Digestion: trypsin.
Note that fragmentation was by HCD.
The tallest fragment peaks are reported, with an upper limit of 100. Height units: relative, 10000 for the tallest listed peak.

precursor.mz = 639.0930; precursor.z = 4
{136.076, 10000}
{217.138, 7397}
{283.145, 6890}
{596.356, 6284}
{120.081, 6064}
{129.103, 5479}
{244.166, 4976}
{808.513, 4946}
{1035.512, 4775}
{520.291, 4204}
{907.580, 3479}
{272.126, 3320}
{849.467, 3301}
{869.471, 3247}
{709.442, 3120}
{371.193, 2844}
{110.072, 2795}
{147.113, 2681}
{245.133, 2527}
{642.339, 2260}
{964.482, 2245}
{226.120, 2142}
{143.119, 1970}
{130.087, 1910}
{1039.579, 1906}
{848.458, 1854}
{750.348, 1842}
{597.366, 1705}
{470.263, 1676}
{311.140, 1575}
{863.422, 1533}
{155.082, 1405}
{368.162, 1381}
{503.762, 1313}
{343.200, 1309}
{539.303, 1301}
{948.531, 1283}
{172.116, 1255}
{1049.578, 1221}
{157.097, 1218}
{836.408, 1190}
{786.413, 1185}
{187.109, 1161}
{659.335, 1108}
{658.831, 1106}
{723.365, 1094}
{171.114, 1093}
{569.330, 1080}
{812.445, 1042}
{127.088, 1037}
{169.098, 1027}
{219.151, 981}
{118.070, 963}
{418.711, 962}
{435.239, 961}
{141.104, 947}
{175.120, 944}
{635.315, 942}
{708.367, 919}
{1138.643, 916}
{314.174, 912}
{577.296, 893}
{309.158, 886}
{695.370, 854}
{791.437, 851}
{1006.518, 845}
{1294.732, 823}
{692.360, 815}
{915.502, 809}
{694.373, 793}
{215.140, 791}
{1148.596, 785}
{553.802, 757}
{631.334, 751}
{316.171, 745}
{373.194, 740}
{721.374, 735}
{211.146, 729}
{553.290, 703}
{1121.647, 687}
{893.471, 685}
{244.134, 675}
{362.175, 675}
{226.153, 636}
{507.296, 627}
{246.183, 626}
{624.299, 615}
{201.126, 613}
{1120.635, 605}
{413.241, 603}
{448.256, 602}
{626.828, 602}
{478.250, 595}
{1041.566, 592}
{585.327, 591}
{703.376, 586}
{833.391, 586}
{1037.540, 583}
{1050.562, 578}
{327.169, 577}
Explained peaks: 147.113 y1 +K; 246.183 y2 +V; 448.256 y4 +MA; 585.327 y5 +H; 642.339 y6 +G; 812.445 y8 +GL; 869.471 y9 +G; 435.239 y9^2+; 1039.579 y11 +GL; 520.291 y11^2+; 1138.643 y12 +V; 413.241 y13^3+ +V; 1294.732 y14 +G; 915.502 y19^2+; 311.140 b2 +YF; 368.162 b3 +G; 658.831 b12^2+; 708.367 b13^2+ +V; 786.413 b15^2+ +VG; 129.103 y1-18; 130.087 y1-17; 283.145 a2; 110.072 imm. H; 120.081 imm. F; 136.076 imm. Y; 659.335 b12^2+ 13C
Shortlist:
1) YFGLDKPGMHIGVVGLGGLGHMAVK (near certain)
PTMs: none | Chemical formula: C117H185N31O29S2 | Bond coverage: 15 of 24 | Order taken from the database: Y1-F2, L4-K6, P7-I11, G18-L19, M22-A23